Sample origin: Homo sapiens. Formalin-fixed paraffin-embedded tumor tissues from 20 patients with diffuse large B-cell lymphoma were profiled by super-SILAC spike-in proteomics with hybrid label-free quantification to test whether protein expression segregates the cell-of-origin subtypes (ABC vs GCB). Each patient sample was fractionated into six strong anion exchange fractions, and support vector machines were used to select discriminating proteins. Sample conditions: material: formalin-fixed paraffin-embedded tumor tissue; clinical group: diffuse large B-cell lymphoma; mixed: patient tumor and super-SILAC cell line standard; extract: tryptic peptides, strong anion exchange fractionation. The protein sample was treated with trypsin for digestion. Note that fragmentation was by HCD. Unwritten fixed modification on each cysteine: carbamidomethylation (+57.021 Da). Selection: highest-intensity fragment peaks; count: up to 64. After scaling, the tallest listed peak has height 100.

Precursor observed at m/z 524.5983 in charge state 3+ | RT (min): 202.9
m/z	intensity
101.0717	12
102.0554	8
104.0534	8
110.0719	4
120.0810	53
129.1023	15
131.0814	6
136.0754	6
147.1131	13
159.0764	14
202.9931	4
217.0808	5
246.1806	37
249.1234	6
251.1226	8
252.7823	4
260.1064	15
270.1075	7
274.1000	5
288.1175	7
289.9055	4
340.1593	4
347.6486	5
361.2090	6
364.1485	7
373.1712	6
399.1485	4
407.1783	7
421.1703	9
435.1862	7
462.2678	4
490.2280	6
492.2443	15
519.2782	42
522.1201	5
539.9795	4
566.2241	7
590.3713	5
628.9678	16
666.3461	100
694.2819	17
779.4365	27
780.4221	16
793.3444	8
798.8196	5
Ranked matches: {"ASEFMQVIFGTDVK": "secure"}
Molecular formula: C71H110N16O22S
Theoretical neutral mass: 1570.7701 Da
Mass error: +1.9 ppm
Bond coverage: 11 of 13
Species: Homo sapiens
Observed mass: 1570.773 Da
Residues the ladder does not order: A1-S2, G10-T11
Fragment annotation: y6 666.35, Imm-F 120.08, y5 519.28, y2 246.18, y7 779.44, b6 694.28, internal MQ 260.11, y1-H2O 129.10, b2 159.08, y1 147.11, Imm-Q 101.07, internal FGTD 421.17, Imm-E 102.06, Imm-M 104.05, b7 793.34, b3-H2O 270.11, b5 566.22, b3 288.12, b4 435.19, internal SEF 364.15, a2 131.08, internal GTDV 373.17, y3 361.21, internal SE 217.08